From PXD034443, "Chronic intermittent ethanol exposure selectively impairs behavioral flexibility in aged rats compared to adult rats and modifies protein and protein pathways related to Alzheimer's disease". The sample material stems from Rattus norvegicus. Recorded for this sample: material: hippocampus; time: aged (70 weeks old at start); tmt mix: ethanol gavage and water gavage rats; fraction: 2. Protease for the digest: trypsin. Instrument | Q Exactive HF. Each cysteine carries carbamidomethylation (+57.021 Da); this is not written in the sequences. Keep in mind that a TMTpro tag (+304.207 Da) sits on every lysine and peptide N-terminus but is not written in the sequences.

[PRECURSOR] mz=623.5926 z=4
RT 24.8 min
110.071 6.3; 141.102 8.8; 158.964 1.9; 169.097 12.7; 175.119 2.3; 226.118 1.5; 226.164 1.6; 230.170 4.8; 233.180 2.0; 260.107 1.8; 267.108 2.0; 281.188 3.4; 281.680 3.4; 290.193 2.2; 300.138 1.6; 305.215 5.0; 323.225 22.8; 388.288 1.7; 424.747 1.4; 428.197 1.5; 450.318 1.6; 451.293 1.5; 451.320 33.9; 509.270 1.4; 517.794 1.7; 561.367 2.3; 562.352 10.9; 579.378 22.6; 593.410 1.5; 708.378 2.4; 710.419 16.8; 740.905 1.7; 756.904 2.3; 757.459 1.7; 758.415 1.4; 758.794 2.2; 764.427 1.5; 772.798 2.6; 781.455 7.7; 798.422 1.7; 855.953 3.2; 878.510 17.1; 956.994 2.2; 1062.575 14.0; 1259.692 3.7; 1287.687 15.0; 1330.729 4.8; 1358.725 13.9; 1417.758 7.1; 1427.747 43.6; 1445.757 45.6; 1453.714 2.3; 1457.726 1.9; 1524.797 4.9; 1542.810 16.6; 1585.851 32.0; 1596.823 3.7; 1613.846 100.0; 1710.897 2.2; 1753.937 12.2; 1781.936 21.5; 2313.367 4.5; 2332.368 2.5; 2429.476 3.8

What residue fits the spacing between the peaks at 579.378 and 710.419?
A gap of 131.041 fits methionine (M), residue mass 131.040.

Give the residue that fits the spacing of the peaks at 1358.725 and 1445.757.
The match is serine (S): gap 87.032, residue mass 87.032.

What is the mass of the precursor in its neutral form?
It is 2490.341 Da, since (m/z − 1.00728) × 4 gives that value.

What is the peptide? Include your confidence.
HETRPHPQASPAPAMQK, probability 99%

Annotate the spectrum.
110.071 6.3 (imm. H); 141.102 8.8 (int. PA-CO); 158.964 1.9 (n/a); 169.097 12.7 (int. PA); 175.119 2.3 (n/a); 226.118 1.5 (int. PQ); 226.164 1.6 (y1^2); 230.170 4.8 (n/a); 233.180 2.0 (n/a); 260.107 1.8 (int. MQ); 267.108 2.0 (n/a); 281.188 3.4 (n/a); 281.680 3.4 (y2-NH3^2); 290.193 2.2 (y2^2); 300.138 1.6 (int. PAM); 305.215 5.0 (cleaved tag); 323.225 22.8 (n/a); 388.288 1.7 (n/a); 424.747 1.4 (n/a); 428.197 1.5 (int. PAMQ); 450.318 1.6 (n/a); 451.293 1.5 (n/a); 451.320 33.9 (y1); 509.270 1.4 (n/a); 517.794 1.7 (n/a); 561.367 2.3 (y2-H2O); 562.352 10.9 (y2-NH3); 579.378 22.6 (y2); 593.410 1.5 (n/a); 708.378 2.4 (n/a); 710.419 16.8 (y3); 740.905 1.7 (n/a); 756.904 2.3 (n/a); 757.459 1.7 (n/a); 758.415 1.4 (n/a); 758.794 2.2 (n/a); 764.427 1.5 (y4-NH3); 772.798 2.6 (n/a); 781.455 7.7 (y4); 798.422 1.7 (b12-H2O^2); 855.953 3.2 (b13^2); 878.510 17.1 (y5); 956.994 2.2 (b15^2); 1062.575 14.0 (b6); 1259.692 3.7 (a8); 1287.687 15.0 (b8); 1330.729 4.8 (a9); 1358.725 13.9 (b9); 1417.758 7.1 (a10); 1427.747 43.6 (b10-H2O); 1445.757 45.6 (b10); 1453.714 2.3 (n/a); 1457.726 1.9 (n/a); 1524.797 4.9 (b11-H2O); 1542.810 16.6 (b11); 1585.851 32.0 (a12); 1596.823 3.7 (b12-NH3); 1613.846 100.0 (b12); 1710.897 2.2 (b13); 1753.937 12.2 (a14); 1781.936 21.5 (b14); 2313.367 4.5 (n/a); 2332.368 2.5 (n/a); 2429.476 3.8 (n/a)

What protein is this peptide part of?
Protein bassoon (Bsn, O88778), residues 3672 to 3688.

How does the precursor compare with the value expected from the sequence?
We calculate m/z 623.5925, so the error is +0.1 ppm.